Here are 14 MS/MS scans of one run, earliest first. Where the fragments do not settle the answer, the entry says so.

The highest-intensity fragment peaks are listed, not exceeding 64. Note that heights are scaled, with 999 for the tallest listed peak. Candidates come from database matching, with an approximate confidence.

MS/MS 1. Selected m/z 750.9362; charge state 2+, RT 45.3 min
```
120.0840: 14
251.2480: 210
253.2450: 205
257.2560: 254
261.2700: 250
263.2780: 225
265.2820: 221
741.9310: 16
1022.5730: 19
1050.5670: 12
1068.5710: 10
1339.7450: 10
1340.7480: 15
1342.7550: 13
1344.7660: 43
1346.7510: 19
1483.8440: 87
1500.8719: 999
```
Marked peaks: 1500.87 is p; 1022.57 is y6-18; 741.93 is p-18^2+; 1050.57 is b6
Putative peptide: (tmtpro)-RQQEGFK(tmtpro)
Certainty: about even
Other candidates: none found
Observed mass: 1499.858 Da

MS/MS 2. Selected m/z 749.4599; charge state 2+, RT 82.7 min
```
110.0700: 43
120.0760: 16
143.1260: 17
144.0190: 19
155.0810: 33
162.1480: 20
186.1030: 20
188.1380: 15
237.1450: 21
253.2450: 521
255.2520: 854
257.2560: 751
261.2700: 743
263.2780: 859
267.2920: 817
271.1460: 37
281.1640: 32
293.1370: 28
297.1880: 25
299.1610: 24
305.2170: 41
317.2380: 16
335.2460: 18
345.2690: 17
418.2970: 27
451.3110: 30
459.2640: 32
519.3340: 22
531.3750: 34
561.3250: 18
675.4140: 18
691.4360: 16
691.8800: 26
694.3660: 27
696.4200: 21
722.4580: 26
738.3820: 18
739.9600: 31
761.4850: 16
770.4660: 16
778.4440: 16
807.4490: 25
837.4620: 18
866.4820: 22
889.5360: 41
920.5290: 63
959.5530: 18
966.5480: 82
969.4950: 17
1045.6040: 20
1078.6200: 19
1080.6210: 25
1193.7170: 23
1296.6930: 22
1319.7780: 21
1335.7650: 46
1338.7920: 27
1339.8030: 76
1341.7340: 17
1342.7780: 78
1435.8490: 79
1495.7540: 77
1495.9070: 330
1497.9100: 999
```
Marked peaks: 1497.91 is p; 889.54 is b5; 531.38 is b2; 451.31 is y1; 418.30 is b1; 1080.62 is y7; 866.48 is y5; 761.49 is b4
Putative peptide: (tmtpro)-LITEQASK(tmtpro)
Certainty: highly likely
Other candidates: none found
PTMs: a TMTpro tag on the N-terminus and a TMTpro tag on K8
Theoretical neutral mass: 1496.9059 Da
Observed mass: 1496.905 Da
Order taken from the database: A6-S7

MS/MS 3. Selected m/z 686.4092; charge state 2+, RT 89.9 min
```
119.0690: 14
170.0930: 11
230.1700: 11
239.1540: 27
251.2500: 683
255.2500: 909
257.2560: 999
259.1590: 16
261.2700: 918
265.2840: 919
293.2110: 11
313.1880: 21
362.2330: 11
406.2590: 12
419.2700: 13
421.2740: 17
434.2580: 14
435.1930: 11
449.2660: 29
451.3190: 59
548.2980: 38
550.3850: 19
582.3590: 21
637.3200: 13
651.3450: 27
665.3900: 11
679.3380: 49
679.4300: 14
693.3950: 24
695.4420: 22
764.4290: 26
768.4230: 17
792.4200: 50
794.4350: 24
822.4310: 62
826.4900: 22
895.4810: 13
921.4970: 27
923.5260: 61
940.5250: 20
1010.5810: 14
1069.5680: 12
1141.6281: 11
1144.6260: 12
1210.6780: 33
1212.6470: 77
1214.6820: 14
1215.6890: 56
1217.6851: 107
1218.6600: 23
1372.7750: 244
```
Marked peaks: 822.43 is b5; 451.32 is y1; 449.27 is b2; 921.50 is b6; 693.40 is b4; 794.44 is a5; 826.49 is y4; 550.39 is y2; 421.27 is a2; 1010.58 is y6; 679.43 is y3; 362.23 is b1; 665.39 is a4
Putative peptide: (tmtpro)-GSPFEVK(tmtpro)
Certainty: highly likely
Other candidates: none found
PTMs: a TMTpro tag on the N-terminus and a TMTpro tag on K7
Theoretical neutral mass: 1370.8055 Da
Observed mass: 1370.804 Da
Order taken from the database: none

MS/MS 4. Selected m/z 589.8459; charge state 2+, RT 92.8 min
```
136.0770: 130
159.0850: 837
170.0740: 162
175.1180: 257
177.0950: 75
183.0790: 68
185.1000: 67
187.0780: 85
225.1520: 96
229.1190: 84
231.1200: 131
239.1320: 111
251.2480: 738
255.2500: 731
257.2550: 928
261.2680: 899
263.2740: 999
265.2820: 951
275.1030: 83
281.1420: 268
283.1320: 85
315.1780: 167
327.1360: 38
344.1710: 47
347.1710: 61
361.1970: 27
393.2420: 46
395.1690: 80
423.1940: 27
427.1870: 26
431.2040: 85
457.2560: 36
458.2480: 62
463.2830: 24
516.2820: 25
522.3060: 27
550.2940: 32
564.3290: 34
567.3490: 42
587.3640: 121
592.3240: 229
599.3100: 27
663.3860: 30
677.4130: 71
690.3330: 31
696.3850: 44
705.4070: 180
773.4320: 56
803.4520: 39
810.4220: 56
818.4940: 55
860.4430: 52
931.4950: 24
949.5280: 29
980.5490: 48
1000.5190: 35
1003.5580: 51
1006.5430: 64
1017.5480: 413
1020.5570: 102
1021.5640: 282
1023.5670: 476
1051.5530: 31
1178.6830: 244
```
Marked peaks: 175.12 is y1; 1178.68 is p; 592.32 is b3; 705.41 is b4; 587.36 is y4; 677.41 is a4; 773.43 is y6; 818.49 is b5; 344.17 is y2-17; 457.26 is y3-17; 564.33 is a3; 361.20 is y2; 463.28 is b2
Putative peptide: (tmtpro)-TGEILWR
Certainty: highly likely
Other candidates: none found
PTMs: a TMTpro tag on the N-terminus
Theoretical neutral mass: 1177.6780 Da
Observed mass: 1177.677 Da
Order taken from the database: none

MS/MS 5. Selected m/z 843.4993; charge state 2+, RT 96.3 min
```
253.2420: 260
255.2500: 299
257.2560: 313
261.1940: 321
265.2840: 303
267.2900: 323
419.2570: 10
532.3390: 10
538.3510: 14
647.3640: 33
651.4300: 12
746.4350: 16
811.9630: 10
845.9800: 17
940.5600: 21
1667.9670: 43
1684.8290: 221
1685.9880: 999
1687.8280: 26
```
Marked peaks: 1685.99 is p; 647.36 is b3; 940.56 is y6; 746.44 is b4; 538.35 is y2; 651.43 is y3; 419.26 is b1; 532.34 is b2
Putative peptide: (tmtpro)-NIDVSTTISK(tmtpro)
Certainty: highly likely
Other candidates: none found
PTMs: a TMTpro tag on the N-terminus and a TMTpro tag on K10
Theoretical neutral mass: 1684.9856 Da
Protein match: Condensin complex subunit 2 (Ncaph, A0A9J7JTW2)
Location: 86-95
Observed mass: 1684.984 Da
Order taken from the database: S5-T7, S9-K10

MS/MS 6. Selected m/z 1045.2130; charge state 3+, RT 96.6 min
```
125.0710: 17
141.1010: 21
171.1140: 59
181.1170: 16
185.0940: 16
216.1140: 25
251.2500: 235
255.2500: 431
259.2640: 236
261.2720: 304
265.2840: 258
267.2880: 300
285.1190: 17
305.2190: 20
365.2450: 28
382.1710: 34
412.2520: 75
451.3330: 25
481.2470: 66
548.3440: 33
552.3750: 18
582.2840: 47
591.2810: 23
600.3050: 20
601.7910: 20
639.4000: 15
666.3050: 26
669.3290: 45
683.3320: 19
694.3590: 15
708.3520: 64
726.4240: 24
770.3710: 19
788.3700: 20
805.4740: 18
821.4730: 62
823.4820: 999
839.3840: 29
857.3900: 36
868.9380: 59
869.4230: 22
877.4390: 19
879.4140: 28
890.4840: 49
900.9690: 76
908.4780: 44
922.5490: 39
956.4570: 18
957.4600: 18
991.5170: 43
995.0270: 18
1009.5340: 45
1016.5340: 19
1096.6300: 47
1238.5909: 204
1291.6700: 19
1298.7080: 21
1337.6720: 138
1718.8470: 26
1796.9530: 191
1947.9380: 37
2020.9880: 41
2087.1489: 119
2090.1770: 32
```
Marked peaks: 823.48 is y5; 1238.59 is b10; 1796.95 is y15; 1337.67 is b11; 412.25 is y5^2+; 890.48 is b6-18; 1096.63 is y8; 1009.53 is b7; 908.48 is b6; 991.52 is b7-18; 2020.99 is b18-17; 922.55 is y6; 548.34 is b3; 1718.85 is b15-18; 726.42 is y4; 1298.71 is y10; 552.38 is y2; 805.47 is y5-18; 185.09 is int. PS; 639.40 is y3
Putative peptide: (tmtpro)-AATC(cam)LSTDGGVPTNSVTTSSVPSSTK(tmtpro)
Certainty: highly likely
Other candidates: none found
PTMs: a TMTpro tag on the N-terminus, carbamidomethylation on C4 and a TMTpro tag on K26
Theoretical neutral mass: 3132.6106 Da
Protein match: Mitochondrial antiviral-signaling protein (Mavs, A0A9J7G5L5)
Location: 264-289
Observed mass: 3132.617 Da
Order taken from the database: A1-T3, C4-S6, D8-G10, P12-V16, T25-K26

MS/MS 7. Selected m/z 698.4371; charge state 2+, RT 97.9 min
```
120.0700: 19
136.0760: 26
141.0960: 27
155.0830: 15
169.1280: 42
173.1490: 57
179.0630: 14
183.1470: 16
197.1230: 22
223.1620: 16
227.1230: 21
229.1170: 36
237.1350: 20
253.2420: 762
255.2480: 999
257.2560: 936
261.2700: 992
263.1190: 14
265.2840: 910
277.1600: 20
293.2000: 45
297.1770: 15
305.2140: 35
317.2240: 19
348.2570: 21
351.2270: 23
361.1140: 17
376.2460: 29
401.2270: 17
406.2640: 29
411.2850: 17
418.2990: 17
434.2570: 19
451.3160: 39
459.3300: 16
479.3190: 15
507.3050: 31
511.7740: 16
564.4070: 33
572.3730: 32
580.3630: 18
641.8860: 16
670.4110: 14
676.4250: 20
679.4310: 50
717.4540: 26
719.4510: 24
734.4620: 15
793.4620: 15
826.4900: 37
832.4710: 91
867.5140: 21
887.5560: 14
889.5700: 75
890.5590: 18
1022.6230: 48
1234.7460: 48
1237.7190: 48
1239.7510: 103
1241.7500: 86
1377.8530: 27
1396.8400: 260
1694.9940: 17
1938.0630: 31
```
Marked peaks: 832.47 is b5; 889.57 is y5; 679.43 is y3; 451.32 is y1; 305.21 is intact tag; 564.41 is y2; 507.31 is b2; 406.26 is b1; 717.45 is b4; 479.32 is a2
Putative peptide: (tmtpro)-TTPLDLK(tmtpro)
Certainty: highly likely
Other candidates: none found
PTMs: a TMTpro tag on the N-terminus and a TMTpro tag on K7
Theoretical neutral mass: 1394.8630 Da
Observed mass: 1394.860 Da
Order taken from the database: P3-L4

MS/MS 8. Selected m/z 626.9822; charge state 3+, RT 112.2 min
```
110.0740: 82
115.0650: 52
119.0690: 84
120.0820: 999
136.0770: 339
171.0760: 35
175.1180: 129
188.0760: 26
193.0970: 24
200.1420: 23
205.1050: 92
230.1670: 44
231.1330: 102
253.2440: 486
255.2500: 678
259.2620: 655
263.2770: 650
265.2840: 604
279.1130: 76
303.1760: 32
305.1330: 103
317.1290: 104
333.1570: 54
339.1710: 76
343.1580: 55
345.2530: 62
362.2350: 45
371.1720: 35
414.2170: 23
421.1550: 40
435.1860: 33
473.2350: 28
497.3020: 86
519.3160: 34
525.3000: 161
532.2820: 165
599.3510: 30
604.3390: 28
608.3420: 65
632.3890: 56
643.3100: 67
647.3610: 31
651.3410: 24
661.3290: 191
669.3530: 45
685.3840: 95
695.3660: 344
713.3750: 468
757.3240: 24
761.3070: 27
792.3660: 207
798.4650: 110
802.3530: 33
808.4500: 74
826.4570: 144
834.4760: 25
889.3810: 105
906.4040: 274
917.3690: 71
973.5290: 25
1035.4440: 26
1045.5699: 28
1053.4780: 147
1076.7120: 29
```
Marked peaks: 120.08 is F immonium; 713.38 is b4; 695.37 is b4-18; 136.08 is Y immonium; 906.40 is y7; 792.37 is y6; 661.33 is y5; 532.28 is y4; 525.30 is b2; 1053.48 is y8; 826.46 is b5; 175.12 is y1; 798.47 is a5; 889.38 is y7-17; 685.38 is a4; 497.30 is a2; 808.45 is b5-18; 643.31 is y5-18; 608.34 is b3-18; 362.24 is b1; 303.18 is y2; 973.53 is b6
Putative peptide: (tmtpro)-GYTSIFNMETQQR
Certainty: almost certain
Other candidates: none found
PTMs: a TMTpro tag on the N-terminus
Theoretical neutral mass: 1877.9266 Da
Observed mass: 1877.925 Da
Order taken from the database: T3-S4, T10-Q11

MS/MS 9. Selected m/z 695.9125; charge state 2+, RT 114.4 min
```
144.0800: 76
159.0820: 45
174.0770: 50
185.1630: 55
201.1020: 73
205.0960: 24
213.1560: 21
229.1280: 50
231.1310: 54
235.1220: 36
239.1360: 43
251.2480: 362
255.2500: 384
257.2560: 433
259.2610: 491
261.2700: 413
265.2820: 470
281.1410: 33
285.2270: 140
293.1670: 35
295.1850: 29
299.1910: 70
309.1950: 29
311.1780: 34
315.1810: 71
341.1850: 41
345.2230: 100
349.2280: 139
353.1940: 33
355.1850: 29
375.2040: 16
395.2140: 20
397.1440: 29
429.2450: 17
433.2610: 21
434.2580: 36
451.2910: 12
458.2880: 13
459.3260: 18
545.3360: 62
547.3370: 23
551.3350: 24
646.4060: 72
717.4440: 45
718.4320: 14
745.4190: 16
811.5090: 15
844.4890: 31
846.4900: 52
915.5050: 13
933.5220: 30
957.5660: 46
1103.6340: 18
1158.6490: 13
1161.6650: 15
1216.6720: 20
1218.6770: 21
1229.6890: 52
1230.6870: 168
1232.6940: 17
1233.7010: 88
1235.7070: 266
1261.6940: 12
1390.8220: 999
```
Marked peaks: 1390.82 is p; 345.22 is y3; 646.41 is b3; 545.34 is y5; 846.49 is b5; 957.57 is y9; 717.44 is b4; 434.26 is b1; 844.49 is y8; 933.52 is b6; 547.34 is b2; 1103.63 is b8; 745.42 is y7; 915.51 is b6-18
Putative peptide: (tmtpro)-ELVAESLGIR
Certainty: highly likely
Other candidates: none found
PTMs: a TMTpro tag on the N-terminus
Theoretical neutral mass: 1389.8152 Da
Observed mass: 1389.810 Da
Order taken from the database: I9-R10

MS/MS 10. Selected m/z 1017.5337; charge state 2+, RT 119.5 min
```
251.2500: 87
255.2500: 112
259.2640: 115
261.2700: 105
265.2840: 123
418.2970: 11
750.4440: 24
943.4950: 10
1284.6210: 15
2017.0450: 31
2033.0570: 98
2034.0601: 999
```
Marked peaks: 2034.06 is p; 750.44 is b4; 1284.62 is y9; 418.30 is b1; 943.50 is y6
Putative peptide: (tmtpro)-IFANPEDC(cam)AGFGK(tmtpro)
Certainty: highly likely
Other candidates: none found
PTMs: a TMTpro tag on the N-terminus, carbamidomethylation on C8 and a TMTpro tag on K13
Theoretical neutral mass: 2033.0537 Da
Observed mass: 2033.053 Da
Order taken from the database: F2-N4, P5-D7, C8-K13

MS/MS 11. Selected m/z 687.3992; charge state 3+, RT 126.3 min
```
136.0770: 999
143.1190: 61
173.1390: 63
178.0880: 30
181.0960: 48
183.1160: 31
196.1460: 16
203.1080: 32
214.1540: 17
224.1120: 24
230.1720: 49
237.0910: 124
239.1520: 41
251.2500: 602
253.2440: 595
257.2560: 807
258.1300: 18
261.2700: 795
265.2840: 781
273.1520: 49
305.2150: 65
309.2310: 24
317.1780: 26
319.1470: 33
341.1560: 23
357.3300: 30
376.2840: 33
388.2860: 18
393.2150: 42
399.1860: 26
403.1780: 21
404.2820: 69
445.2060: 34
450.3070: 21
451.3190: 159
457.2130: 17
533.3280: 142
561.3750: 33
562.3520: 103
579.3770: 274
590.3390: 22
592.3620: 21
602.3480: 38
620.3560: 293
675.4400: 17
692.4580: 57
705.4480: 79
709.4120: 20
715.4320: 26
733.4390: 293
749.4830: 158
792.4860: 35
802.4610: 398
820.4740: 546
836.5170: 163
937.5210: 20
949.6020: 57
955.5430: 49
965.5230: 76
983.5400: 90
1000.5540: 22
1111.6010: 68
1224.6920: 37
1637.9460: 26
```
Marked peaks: 136.08 is Y immonium; 820.47 is b5; 802.46 is b5-18; 733.44 is b4; 620.36 is b3; 579.38 is y2; 836.52 is y5; 451.32 is y1; 749.48 is y4; 533.33 is b2; 562.35 is y2-17; 983.54 is b6; 705.45 is a4; 965.52 is b6-18; 404.28 is b1; 1111.60 is b7; 305.22 is intact tag; 949.60 is y6; 692.46 is y3; 955.54 is a6; 602.35 is b3-18; 1224.69 is b8; 376.28 is a1; 715.43 is b4-18; 592.36 is a3; 675.44 is y3-17
Putative peptide: (tmtpro)-VESLSYQLSGLQK(tmtpro)
Certainty: almost certain
Other candidates: none found
PTMs: a TMTpro tag on the N-terminus and a TMTpro tag on K13
Theoretical neutral mass: 2059.1811 Da
Observed mass: 2059.176 Da
Order taken from the database: none

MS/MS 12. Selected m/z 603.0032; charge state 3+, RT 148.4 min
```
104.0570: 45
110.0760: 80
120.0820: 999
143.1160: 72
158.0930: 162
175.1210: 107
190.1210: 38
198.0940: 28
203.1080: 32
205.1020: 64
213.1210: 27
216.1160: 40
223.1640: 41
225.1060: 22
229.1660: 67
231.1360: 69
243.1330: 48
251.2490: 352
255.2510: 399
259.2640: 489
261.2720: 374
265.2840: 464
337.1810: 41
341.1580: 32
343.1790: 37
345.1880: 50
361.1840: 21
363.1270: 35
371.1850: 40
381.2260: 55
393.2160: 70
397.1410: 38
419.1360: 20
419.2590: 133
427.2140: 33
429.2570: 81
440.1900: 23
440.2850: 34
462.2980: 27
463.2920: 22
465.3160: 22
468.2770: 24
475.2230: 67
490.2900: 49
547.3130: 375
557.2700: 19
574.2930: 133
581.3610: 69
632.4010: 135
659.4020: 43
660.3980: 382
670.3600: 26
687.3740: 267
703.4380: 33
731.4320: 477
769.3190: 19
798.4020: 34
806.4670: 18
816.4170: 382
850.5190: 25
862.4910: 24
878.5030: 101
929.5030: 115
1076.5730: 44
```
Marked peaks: 120.08 is F immonium; 731.43 is b5; 660.40 is b4; 816.42 is y7; 547.31 is b3; 687.37 is y6; 158.09 is y1-17; 632.40 is a4; 574.29 is y5; 419.26 is b1; 929.50 is y8; 175.12 is y1; 878.50 is b6; 475.22 is y4; 490.29 is b2; 243.13 is int. IE; 1076.57 is y9; 798.40 is y7-18; 703.44 is a5; 462.30 is a2; 670.36 is y6-17; 361.18 is y3; 557.27 is y5-17
Putative peptide: (tmtpro)-NAGLAFIELVNEGR
Certainty: almost certain
Other candidates: none found
PTMs: a TMTpro tag on the N-terminus
Theoretical neutral mass: 1805.9960 Da
Protein match: Lipopolysaccharide-responsive and beige-like anchor protein (Lrba, A0A9J7F2H9)
Location: 1874-1887
Observed mass: 1805.988 Da
Order taken from the database: E12-G13

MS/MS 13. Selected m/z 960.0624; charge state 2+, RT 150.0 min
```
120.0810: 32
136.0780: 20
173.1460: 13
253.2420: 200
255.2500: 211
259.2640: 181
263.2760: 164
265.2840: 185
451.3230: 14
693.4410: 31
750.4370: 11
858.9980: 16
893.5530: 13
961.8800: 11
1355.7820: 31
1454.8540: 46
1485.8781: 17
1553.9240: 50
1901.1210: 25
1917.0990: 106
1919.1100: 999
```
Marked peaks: 1919.11 is p; 120.08 is F immonium; 451.32 is y1; 893.55 is y5; 750.44 is b4
Putative peptide: (tmtpro)-LFQGFELETVK(tmtpro)
Certainty: highly likely
Other candidates: none found
PTMs: a TMTpro tag on the N-terminus and a TMTpro tag on K11
Theoretical neutral mass: 1918.1061 Da
Protein match: Asparagine synthetase [glutamine-hydrolyzing] (ASNS, P19891)
Location: 222-232
Observed mass: 1918.110 Da
Order taken from the database: L1-G4, F5-E6, L7-V10

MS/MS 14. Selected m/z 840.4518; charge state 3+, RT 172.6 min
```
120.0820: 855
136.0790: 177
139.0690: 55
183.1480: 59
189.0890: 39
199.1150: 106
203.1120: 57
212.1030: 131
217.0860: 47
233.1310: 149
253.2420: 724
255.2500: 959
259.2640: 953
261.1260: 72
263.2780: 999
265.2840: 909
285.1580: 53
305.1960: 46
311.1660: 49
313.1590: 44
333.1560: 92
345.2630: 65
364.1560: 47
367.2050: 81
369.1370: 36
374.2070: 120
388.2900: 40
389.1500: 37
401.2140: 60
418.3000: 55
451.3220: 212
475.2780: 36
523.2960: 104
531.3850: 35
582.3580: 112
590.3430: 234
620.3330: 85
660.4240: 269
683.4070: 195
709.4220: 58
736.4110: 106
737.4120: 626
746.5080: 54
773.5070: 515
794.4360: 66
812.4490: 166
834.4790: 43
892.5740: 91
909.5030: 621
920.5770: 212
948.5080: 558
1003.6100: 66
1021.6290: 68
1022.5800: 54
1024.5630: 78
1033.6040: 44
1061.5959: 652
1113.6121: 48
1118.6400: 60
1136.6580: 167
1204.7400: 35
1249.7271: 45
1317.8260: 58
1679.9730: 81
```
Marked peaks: 120.08 is F immonium; 909.50 is y5; 773.51 is b4; 660.42 is b3; 920.58 is b5; 451.32 is y1; 683.41 is y3; 1136.66 is b7; 812.45 is y4; 582.36 is y2; 1021.63 is b6; 794.44 is y4-18; 1003.61 is b6-18; 1118.64 is b7-18; 418.30 is b1; 1249.73 is b8; 531.39 is b2
Putative peptide: (tmtpro)-LLELFTDLSC(cam)NPETMK(tmtpro)
Certainty: almost certain
Other candidates: none found
PTMs: a TMTpro tag on the N-terminus, carbamidomethylation on C10 and a TMTpro tag on K16
Theoretical neutral mass: 2518.3308 Da
Observed mass: 2518.334 Da
Order taken from the database: S9-N11

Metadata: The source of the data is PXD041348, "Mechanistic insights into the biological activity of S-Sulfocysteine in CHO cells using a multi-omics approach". The sample derives from Cricetulus griseus. Experimental condition: run type: fraction series; strain: CHO-K1 GS; material: cells; extract: tryptic peptides, high pH reversed-phase fraction; fraction: fraction 3. The peptides result from digestion with trypsin. MS used: timsTOF Pro.